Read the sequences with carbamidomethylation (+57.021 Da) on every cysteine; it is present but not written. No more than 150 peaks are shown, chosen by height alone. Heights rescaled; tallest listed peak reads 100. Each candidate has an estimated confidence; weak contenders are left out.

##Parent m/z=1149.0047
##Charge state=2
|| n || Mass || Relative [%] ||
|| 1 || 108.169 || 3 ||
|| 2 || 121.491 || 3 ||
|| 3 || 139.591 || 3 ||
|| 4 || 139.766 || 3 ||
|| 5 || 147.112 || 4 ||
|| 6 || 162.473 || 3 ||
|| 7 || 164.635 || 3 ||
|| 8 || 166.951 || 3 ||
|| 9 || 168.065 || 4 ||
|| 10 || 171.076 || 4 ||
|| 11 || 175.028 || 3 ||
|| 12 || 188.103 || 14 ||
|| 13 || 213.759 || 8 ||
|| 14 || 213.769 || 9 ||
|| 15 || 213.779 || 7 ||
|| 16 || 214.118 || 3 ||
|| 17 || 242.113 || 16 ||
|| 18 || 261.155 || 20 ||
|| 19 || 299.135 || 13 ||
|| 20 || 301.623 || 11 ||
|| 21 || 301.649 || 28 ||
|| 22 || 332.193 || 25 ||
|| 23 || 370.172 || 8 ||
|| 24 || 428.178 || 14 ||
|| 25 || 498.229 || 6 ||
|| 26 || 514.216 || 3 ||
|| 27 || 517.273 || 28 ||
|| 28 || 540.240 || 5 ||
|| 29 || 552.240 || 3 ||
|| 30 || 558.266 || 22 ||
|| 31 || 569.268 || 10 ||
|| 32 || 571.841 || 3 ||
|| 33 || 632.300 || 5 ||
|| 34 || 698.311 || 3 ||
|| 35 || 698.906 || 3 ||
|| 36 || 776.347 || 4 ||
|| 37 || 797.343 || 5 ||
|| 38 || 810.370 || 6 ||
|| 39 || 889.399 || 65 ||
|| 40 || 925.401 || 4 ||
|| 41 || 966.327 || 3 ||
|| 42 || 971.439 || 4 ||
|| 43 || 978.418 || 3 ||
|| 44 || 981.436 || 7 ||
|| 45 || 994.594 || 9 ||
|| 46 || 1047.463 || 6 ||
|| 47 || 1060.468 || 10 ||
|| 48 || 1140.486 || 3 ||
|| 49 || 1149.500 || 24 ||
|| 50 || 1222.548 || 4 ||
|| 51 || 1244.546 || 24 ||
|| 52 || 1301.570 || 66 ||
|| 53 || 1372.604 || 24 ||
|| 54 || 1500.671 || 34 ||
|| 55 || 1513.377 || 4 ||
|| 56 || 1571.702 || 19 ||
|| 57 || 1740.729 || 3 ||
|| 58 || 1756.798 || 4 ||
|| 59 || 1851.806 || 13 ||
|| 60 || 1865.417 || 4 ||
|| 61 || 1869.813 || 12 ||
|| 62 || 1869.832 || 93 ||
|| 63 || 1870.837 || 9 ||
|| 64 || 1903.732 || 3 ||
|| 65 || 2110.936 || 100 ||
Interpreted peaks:
| m/z | ion |
|---|---|
| 2110.936 | y25 |
| 1869.832 | y22 |
| 1301.570 | y15 |
| 889.399 | y10 |
| 1500.671 | y18 |
| 517.273 | y6 |
| 332.193 | y4 |
| 1244.546 | y14 |
| 1372.604 | y16 |
| 261.155 | y3 |
| 1571.702 | y19 |
| 242.113 | internal-P(ox)GA |
| 428.178 | b5 |
| 299.135 | internal-P(ox)GQ |
| 1851.806 | y22-18 |
| 1060.468 | y12 |
| 1870.837 | y22 iso1 |
| 370.172 | internal-AP(ox)GQ |
| 498.229 | internal-P(ox)GQAGA |
| 1047.463 | y25-17^2 |
| 540.240 | internal-P(ox)GAP(ox)GQ |
| 797.343 | b9 |
| 632.300 | y7 |
| 925.401 | b11 |
| 147.112 | y1 |
| 171.076 | internal-P(ox)G |
| 776.347 | y9 |
| 1756.798 | y21 |
| 978.418 | b12-18 |
| 1140.486 | precursor-17^2 |
Likeliest peptide: GEP(ox)GAP(ox)GQAGAAGPSGNP(ox)GSDGQAGGK (more likely than not)
Neutral mass: 2295.995 Da

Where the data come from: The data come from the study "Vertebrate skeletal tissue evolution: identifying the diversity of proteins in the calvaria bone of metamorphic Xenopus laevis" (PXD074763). This one is from Xenopus laevis. The sample: material: calvaria bone (frontoparietal); time: stage NF60 (metamorphic tadpole). Proteins were digested with trypsin. Mass spectrometer used: Q Exactive HF-X. Processing: isotope clusters collapsed and converted to charge 1; other peaks left as measured.